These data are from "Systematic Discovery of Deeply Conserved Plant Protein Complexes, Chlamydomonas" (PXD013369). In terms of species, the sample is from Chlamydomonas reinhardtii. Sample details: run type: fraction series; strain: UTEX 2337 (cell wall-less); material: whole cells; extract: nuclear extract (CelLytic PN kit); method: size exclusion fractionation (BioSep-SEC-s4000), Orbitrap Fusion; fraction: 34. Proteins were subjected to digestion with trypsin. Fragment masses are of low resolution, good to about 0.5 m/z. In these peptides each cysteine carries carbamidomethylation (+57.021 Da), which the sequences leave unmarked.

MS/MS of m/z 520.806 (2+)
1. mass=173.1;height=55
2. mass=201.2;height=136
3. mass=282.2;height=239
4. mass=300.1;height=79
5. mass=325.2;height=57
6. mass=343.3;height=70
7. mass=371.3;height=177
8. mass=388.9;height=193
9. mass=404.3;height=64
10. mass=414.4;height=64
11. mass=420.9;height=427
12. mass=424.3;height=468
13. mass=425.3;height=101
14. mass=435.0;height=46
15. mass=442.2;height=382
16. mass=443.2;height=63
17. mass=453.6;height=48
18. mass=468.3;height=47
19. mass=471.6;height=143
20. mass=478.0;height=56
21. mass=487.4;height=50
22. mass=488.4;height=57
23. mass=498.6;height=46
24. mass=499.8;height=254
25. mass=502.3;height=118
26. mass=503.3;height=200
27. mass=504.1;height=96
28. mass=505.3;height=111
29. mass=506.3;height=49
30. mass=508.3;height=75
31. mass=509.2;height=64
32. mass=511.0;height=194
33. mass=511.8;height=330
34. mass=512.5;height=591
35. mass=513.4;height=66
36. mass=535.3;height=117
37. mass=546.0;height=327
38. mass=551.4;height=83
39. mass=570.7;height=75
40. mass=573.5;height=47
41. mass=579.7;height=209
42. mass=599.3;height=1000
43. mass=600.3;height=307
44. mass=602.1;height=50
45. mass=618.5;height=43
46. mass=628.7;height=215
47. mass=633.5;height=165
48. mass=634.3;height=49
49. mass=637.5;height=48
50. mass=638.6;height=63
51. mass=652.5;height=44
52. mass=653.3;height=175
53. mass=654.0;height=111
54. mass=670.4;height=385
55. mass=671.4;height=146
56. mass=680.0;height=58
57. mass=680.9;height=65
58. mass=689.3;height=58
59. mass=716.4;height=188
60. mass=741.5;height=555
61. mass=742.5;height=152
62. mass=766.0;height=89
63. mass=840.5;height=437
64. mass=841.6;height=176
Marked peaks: 502.3 -> y4, 599.3 -> y5 +P, 670.4 -> y6 +A, 741.5 -> y7 +A, 840.5 -> y8 +V, 420.9 -> y8²⁺, 201.2 -> b2 +VT, 371.3 -> b4 +VA, 442.2 -> b5 +A, 282.2 -> b3-H2O, 424.3 -> b5-H2O, 173.1 -> a2, 343.3 -> a4, 511.8 -> precursor-H2O²⁺, 425.3 -> b5-H2O+i, 443.2 -> b5+i, 600.3 -> y5+i, 671.4 -> y6+i, 742.5 -> y7+i, 841.6 -> y8+i
Ranked matches:
* VTVAAPLVDR | secure
Mods: none
Molecular formula: C46H81N13O14
Matched intensity: 54%
Order not shown by the fragments: V1-T2, L7-R10